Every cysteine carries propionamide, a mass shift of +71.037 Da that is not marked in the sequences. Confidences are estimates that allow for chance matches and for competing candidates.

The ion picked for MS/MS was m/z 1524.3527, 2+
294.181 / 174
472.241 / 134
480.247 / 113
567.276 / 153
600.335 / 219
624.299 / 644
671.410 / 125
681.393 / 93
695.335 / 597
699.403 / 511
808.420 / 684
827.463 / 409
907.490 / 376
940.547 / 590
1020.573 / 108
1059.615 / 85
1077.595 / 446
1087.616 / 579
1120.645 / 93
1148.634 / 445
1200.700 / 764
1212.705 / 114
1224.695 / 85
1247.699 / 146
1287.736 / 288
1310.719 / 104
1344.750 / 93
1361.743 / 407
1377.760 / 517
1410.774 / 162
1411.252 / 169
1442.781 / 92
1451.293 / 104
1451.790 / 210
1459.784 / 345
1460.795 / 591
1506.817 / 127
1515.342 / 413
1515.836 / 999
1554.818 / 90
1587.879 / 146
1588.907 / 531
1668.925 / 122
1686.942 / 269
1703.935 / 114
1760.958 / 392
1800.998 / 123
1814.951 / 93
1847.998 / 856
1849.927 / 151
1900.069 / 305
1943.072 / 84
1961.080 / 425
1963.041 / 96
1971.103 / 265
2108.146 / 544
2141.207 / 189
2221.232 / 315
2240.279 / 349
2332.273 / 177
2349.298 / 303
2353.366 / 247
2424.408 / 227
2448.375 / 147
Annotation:
- prec-NH3(2+), 1515.836
- y19, 1847.998
- b11, 1200.700
- y8, 808.420
- y6, 624.299
- y7, 695.335
- y15, 1460.795
- b9, 940.547
- b10, 1087.616
- y21, 2108.146
- y16, 1588.907
- b28(2+), 1377.760
- b7, 699.403
- y11, 1077.595
- y12, 1148.634
- y20, 1961.080
- prec-H2O(2+), 1515.342
- b8, 827.463
- y14, 1361.743
- y18, 1760.958
- y9, 907.490
- b22, 2240.279
- b14, 1459.784
- y22, 2221.232
- b18, 1900.069
- y23, 2349.298
- b12, 1287.736
- b16, 1686.942
- b19, 1971.103
- b23, 2353.366
- b24, 2424.408
- b6, 600.335
- y29-NH3(2+), 1451.790
- b21, 2141.207
- y23-NH3, 2332.273
- y2, 294.181
- y28(2+), 1410.774
- y5, 567.276
- y24, 2448.375
- y13, 1247.699
- b15, 1587.879
- a7, 671.410
- b17, 1800.998
- b16-H2O, 1668.925
- y17, 1703.935
- b24(2+), 1212.705
- y4, 480.247
- y10, 1020.573
- b29(2+), 1451.293
- y26(2+), 1310.719
- b7-H2O, 681.393
- b13, 1344.750
- b22(2+), 1120.645
- y24(2+), 1224.695
- a10, 1059.615
- y20-H2O, 1943.072
First choice: KVAETAVQLFISGDKVNVAGLVLAGSADFK [firm, 99%]
PTMs: none | Elemental formula: C138H227N35O42 | Mass error: +6.7 ppm | Explained intensity: 95% | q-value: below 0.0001 | Protein: Eukaryotic peptide chain release factor subunit 1 (ETF1, P62495) | Residues: 204-233 | Precursor neutral mass: 3046.691 Da

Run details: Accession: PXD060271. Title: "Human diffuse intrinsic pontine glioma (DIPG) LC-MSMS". The sample derives from Homo sapiens. The proteins were cleaved with trypsin. Mass spectrometer Q Exactive HF, fragmentation HCD.